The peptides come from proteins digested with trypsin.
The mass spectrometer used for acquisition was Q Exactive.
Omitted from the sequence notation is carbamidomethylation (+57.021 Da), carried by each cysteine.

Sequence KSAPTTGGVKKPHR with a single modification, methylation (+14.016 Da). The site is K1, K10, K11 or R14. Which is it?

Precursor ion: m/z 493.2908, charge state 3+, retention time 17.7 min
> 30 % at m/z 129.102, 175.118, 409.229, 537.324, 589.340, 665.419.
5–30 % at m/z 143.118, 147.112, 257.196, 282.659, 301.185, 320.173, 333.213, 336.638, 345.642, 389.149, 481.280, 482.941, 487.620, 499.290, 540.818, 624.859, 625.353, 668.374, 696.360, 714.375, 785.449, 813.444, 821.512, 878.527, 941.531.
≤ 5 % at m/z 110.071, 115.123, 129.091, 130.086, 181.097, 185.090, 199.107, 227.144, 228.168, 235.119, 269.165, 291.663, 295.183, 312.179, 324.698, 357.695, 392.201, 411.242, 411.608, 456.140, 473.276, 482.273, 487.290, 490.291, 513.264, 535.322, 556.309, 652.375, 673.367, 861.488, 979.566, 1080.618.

y11++ at 589.340, y5 at 665.419 and b8 at 714.375: consistent with K1, not with K10. What is seen for y4 at 537.324, y11++ at 589.340 and y5 at 665.419 fits K1 and does not fit K11. ion(s): y1 at 175.118, y3 at 409.229 and y4 at 537.324 | fits: K1 | does not fit: R14. K1 carries the modification: K[+14.0157]SAPTTGGVKKPHR.

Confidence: fairly confident, 90%
Peak labels: imm H (110.071); a1 (115.123); y1 (175.118); PT-H2O internal (181.097); PT internal (199.107); VK internal (228.168); PH internal (235.119); KK internal (257.196); y4++ (269.165); b6-H2O++ (291.663); b3 (301.185); y2 (312.179); b7-H2O++ (320.173); y5-NH3++ (324.698); y5++ (333.213); b8++ (357.695); y3-NH3 (392.201); y3 (409.229); b5-H2O (481.280); parent-H2O+++ (487.290); y9++ (490.291); b5 (499.290); PTTGGV internal (513.264); b11++ (535.322); y4 (537.324); y10++ (540.818); y11++ (589.340); y12++ (624.859); b13++ (652.375); y5 (665.419); y13++ (668.374); b8-H2O (696.360); b8 (714.375); a9 (785.449); b9 (813.444); y7 (821.512); y8 (878.527); b10 (941.531); y9 (979.566); y10 (1080.618)